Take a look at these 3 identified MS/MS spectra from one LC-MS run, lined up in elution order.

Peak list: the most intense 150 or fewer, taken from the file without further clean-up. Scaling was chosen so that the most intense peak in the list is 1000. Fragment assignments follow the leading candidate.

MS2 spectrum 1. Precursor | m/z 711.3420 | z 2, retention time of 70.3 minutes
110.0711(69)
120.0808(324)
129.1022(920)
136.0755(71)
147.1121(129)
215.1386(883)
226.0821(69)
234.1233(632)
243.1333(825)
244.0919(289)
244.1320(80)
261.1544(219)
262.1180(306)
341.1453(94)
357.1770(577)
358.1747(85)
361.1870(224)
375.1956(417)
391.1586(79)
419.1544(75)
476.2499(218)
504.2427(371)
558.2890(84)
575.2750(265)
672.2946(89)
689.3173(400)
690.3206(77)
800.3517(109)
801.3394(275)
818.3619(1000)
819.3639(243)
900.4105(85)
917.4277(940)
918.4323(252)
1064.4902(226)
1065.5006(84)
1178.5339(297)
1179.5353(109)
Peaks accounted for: 147.1121 [y1], 261.1544 [y2], 375.1956 [y3], 575.2750 [y5], 689.3173 [y6], 818.3619 [y7], 1064.4902 [y9], 1178.5339 [y10], 243.1333 [b2], 357.1770 [b3], 504.2427 [b4], 917.4277 [b8], 129.1022 [y1-18], 244.1320 [y2-17], 358.1747 [y3-17], 672.2946 [y6-17], 800.3517 [y7-18], 801.3394 [y7-17], 900.4105 [b8-17], 215.1386 [a2], 476.2499 [a4], 226.0821 [int EN-18], 234.1233 [int NF-28], 244.0919 [int EN], 262.1180 [int NF], 361.1870 [int NFV], 391.1586 [int ENF], 120.0808 [immonium F], 690.3206 [y6 isotope], 819.3639 [y7 isotope], 918.4323 [b8 isotope], 1065.5006 [y9 isotope], 1179.5353 [y10 isotope]
Peptide call: LENFVENAENNK via the M+1 peak
P(correct): 99%
Other candidates: none in contention
Modified residues: none
Molecular formula: C60H93N17O23
Theoretical neutral mass: 1419.6630 Da
Explained intensity: 97%
Bond coverage: 10 of 11
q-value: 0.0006
Residues the ladder does not order: L1-E2

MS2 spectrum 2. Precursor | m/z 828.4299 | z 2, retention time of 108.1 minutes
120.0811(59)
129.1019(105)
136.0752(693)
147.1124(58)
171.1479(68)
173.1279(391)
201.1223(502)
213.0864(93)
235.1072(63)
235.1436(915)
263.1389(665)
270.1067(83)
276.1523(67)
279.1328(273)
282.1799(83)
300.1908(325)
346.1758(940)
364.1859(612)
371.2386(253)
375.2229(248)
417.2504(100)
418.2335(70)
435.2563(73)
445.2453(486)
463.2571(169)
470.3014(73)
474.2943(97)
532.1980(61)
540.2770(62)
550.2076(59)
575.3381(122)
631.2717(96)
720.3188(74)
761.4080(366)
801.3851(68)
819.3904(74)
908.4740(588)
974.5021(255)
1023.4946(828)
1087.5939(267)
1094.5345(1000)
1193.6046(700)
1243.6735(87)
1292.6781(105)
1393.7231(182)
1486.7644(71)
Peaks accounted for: 147.1124 [y1], 276.1523 [y2], 375.2229 [y3], 474.2943 [y4], 575.3381 [y5], 761.4080 [y7], 908.4740 [y8], 1023.4946 [y9], 1094.5345 [y10], 1193.6046 [y11], 1292.6781 [y12], 1393.7231 [y13], 263.1389 [b2], 364.1859 [b3], 463.2571 [b4], 129.1019 [y1-18], 346.1758 [b3-18], 445.2453 [b4-18], 235.1436 [a2], 173.1279 [int VT-28], 201.1223 [int VT], 282.1799 [int VTV-18], 300.1908 [int VTV], 120.0811 [immonium F], 136.0752 [immonium Y]
Peptide call: YVTVVAN(+0.98)FGETVVEK
P(correct): 99%
Other candidates: none in contention
Modified residues: deamidation on N7
Molecular formula: C76H118N16O25
Theoretical neutral mass: 1654.8454 Da
Explained intensity: 82%
Bond coverage: 12 of 14
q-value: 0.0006
Residues the ladder does not order: Y1-V2, G9-E10

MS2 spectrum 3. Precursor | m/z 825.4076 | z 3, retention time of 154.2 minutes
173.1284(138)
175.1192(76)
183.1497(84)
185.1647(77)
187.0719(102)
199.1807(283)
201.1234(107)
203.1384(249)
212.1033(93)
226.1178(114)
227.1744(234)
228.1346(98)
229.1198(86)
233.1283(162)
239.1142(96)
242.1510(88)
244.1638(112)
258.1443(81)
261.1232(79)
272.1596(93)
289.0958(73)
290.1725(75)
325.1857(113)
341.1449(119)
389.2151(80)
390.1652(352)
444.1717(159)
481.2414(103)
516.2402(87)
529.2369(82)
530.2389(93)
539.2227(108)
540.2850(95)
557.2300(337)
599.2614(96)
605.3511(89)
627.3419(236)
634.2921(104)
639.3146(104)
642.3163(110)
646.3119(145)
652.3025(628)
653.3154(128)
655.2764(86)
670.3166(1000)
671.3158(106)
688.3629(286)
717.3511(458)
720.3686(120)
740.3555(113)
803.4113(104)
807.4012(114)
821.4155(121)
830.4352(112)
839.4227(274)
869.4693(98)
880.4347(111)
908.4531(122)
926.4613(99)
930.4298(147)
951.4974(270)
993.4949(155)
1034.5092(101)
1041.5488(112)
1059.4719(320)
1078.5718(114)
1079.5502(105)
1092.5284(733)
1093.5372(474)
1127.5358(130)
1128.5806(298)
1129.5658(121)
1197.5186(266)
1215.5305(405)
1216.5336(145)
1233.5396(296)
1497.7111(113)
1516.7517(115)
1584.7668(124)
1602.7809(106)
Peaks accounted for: 203.1384 [y2], 290.1725 [y3], 627.3419 [y6], 869.4693 [y8], 1041.5488 [y10], 1128.5806 [y11], 557.2300 [b6], 670.3166 [b7], 930.4298 [b9], 1059.4719 [b10], 530.2389 [b10^2], 1233.5396 [b12], 272.1596 [y3-18], 539.2227 [b6-18], 652.3025 [b7-18], 1215.5305 [b12-18], 1127.5358 [b22-18^2], 529.2369 [a6], 642.3163 [a7], 258.1443 [int VSA], 390.1652 [int PYE], 481.2414 [int LEHT], 671.3158 [b7 isotope], 1216.5336 [b12-18 isotope]
Peptide call: GSTSHSLPYESSISTALEHTVSAL
P(correct): 90%
Other candidates: none in contention
Modified residues: none
Molecular formula: C106H168N28O40
Theoretical neutral mass: 2473.1973 Da
Explained intensity: 40%
Bond coverage: 11 of 23
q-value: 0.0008
Residues the ladder does not order: G1-S6, P8-Y9, T15-A16, L17-E18, H19-V21, A23-L24

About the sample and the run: The proteins were cleaved with trypsin. The instrument in this experiment was Q Exactive Plus.